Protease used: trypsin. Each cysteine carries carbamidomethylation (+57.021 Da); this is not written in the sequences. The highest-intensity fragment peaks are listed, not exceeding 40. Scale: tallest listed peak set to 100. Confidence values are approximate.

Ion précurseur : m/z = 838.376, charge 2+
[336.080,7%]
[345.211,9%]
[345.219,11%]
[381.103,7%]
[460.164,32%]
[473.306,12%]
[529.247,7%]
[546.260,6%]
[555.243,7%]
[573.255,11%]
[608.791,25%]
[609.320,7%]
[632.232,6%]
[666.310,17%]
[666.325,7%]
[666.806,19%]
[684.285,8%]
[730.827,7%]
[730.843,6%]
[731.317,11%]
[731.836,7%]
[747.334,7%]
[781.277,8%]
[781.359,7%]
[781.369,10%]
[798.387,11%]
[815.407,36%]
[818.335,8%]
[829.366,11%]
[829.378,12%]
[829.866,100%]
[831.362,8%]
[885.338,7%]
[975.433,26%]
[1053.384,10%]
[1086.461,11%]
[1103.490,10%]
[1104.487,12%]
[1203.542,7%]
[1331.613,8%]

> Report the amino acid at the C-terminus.
Residue: lysine (K).

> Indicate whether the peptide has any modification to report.
Yes, the peptide carries phosphorylation on Y8.

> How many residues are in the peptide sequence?
It contains 13 residues.

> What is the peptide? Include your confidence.
NTEDLQCY[+79.9663]VKPTK, very strong

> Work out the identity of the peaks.
345.21  y3
460.16  b4
473.31  y4
555.24  b5-H2O
573.26  b5
608.79  y9 2+
666.31  y10 2+
666.81  y10 2+ 13C
684.29  b6-NH3
730.83  y11 2+
781.36  y12 2+
798.39  y6-NH3
815.41  y6
829.37  prec-H2O 2+
829.87  prec-NH3 2+
975.43  y7
1086.46  y8-NH3
1103.49  y8
1104.49  y8 13C
1331.61  y10

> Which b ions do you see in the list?
b4 and b5.

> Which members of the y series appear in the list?
y3, y4, y6, y7, y8, y9, y10, y11 and y12.

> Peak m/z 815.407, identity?
Assignment for m/z 815.407: y6, i.e. the last 6 residues (YVKPTK), charge 1+.

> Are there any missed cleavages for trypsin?
None.